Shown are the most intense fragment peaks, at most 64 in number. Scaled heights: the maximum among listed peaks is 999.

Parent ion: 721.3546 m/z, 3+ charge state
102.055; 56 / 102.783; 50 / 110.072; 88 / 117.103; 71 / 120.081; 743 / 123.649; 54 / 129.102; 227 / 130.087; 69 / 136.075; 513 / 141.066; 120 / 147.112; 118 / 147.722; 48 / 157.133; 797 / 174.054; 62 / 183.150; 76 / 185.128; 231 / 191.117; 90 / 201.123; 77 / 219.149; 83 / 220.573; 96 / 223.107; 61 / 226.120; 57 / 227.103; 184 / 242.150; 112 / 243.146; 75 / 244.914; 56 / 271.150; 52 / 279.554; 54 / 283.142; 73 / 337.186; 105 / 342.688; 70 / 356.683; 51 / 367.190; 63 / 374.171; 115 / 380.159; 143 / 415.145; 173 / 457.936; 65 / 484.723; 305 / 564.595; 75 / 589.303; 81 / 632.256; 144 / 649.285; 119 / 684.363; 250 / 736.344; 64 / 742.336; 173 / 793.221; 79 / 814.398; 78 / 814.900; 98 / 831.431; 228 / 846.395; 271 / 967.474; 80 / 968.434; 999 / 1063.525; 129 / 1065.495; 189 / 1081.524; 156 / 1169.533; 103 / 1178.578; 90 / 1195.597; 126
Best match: NKQEIAFYSLPEFEEW(+3.99)K 90%
Error: +2.4 ppm | Bonds covered: 8 of 16 | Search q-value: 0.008 | Protein: DNA topoisomerase 2-alpha (Top2a, Q01320) | Location: 582-598 | Taxon: Mus musculus | Neutral mass: 2161.042 Da | Residues the ladder does not order: N1-K2, Q3-A6, Y8-S9, P11-E12, F13-E15
Explained peaks: 968.434 y7, 157.133 internal IA-CO, 120.081 Imm-F, 136.075 Imm-Y, 484.723 y7^2+, 684.363 b6, 185.128 internal IA, 831.431 b7, 129.102 y1-H2O, 227.103 internal PE, 742.336 y5, 1081.524 b9, 632.256 internal PEFEE, 1063.525 b9-H2O, 147.112 y1, 374.171 internal PEF, 337.186 y2, 589.303 b10-NH3^2+, 814.398 b7-NH3, 201.123 internal SL, 243.146 b2, 342.688 b6^2+, 130.087 y1-NH3, 226.120 b2-NH3, 102.055 Imm-E

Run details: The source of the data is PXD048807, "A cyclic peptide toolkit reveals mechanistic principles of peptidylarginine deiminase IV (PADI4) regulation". Sample: Mus musculus. The sample: strain: E14 mouse embryonic stem cells; material: cell lysate; genotype: stable expression of human PADI4; extract: cyclic peptide pull-down. Digestion enzyme: trypsin. Measured on Q Exactive (HCD).